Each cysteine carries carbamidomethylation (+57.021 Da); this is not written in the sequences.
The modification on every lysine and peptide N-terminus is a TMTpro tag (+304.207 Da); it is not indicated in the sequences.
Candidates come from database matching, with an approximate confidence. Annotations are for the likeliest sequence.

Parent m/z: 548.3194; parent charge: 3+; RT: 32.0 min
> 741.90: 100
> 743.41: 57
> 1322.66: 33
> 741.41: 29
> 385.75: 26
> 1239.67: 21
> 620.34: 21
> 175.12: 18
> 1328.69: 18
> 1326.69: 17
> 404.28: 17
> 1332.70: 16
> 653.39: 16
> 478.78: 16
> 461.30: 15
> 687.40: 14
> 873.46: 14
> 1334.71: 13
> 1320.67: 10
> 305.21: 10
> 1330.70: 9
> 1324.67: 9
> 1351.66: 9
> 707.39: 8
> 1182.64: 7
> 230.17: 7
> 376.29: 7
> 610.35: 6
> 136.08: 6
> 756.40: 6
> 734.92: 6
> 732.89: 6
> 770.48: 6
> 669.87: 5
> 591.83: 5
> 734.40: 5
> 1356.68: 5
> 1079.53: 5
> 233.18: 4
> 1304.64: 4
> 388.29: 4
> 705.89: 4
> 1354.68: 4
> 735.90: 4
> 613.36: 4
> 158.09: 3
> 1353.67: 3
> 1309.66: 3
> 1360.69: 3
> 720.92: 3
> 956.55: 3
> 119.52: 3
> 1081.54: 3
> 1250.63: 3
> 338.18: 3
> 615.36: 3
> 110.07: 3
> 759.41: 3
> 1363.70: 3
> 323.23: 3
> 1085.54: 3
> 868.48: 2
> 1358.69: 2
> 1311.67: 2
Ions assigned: y(1) 175.12 | y(2) 338.18 | y(3) 770.48 | y(3) 2+ 385.75 | y(5) 956.55 | y(5) 2+ 478.78 | y(7) 1182.64 | y(7) 2+ 591.83 | y(8) 1239.67 | y(8) 2+ 620.34 | b(1) 404.28 | b(2) 461.30 | b(4) 687.40 | b(6) 873.46 | b(7) 2+ 653.39 | b(8) 2+ 734.92 | y(1)-NH3 158.09 | y(4)-NH3 868.48 | a(1) 376.29 | immonium Y 136.08 | tag ion 305.21
Likeliest peptide: VGPEADKYR
Estimated probability: 99%
Modified residues: only the fixed ones | Molecular formula: C61[13C]14H121N15[15N]4O21 | Explained intensity: 34% | Precursor neutral mass: 1641.936 Da | Residues whose order the peaks leave open: P3-E4, A5-D6

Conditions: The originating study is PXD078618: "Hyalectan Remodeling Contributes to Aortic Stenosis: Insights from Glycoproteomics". The sample under study is from Homo sapiens. Glycoproteomic profiling of human aortic valve leaflets to study extracellular matrix and proteoglycan (hyalectan) remodeling in calcific aortic valve disease. Control valves from transplant donors were compared with noncalcified and calcified regions of diseased valves, multiplexed by TMTpro labelling with a pooled reference channel. Conditions of this sample: material: aortic valve leaflet; extract: guanidine HCl extract, glycopeptide enriched (HILIC-Z); multiplexed groups: control valve, noncalcified and calcified regions of diseased valve, pooled reference. Protease for the digest: trypsin. MS instrument: Orbitrap Ascend | fragmentation: HCD.